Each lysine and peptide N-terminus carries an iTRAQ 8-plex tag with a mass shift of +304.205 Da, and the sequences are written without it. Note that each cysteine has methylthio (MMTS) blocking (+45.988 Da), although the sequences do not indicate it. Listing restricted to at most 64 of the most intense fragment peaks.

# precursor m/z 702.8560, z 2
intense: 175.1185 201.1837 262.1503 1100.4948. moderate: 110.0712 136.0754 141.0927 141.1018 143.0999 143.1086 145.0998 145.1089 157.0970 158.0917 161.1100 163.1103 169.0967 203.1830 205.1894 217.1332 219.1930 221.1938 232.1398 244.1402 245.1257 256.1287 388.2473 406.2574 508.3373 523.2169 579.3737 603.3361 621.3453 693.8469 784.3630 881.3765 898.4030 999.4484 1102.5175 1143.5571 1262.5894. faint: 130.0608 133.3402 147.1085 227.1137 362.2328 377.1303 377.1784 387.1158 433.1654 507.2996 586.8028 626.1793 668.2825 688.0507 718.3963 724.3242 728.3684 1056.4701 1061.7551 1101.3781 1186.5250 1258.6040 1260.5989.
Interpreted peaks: 136.0754 -> Imm-Y | 158.0917 -> y1-17 | 175.1185 -> y1 | 244.1402 -> y2-18 | 245.1257 -> y2-17 | 262.1503 -> y2 | 377.1784 -> y3 | 406.2574 -> b1 | 507.2996 -> b2 | 523.2169 -> y4-17 | 603.3361 -> b3-18 | 621.3453 -> b3 | 693.8469 -> precursor-18^2+ | 718.3963 -> b4 | 784.3630 -> y6 | 881.3765 -> y7-17 | 898.4030 -> y7 | 999.4484 -> y8 | 1143.5571 -> b7
Best candidate: TTNPFYDSR - 0.99
Modifications: only the fixed ones; Chemical formula: C55[13C]7H93N16[15N]O20; Monoisotopic mass: 1403.6988 Da; Intensity explained: 44%; Cleavages seen: 7 of 8; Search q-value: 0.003; Cleavage: one end was not made by the enzyme

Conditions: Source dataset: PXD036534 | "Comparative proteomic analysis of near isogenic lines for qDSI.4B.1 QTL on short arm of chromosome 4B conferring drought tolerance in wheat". The biological material was derived from Triticum aestivum. Sample conditions: strain: near-isogenic line pair qDSI.4B.1-8; material: flag leaf; time: 7 days after anthesis; fraction: 8. The proteins were cleaved with trypsin. Instrument | Q Exactive HF.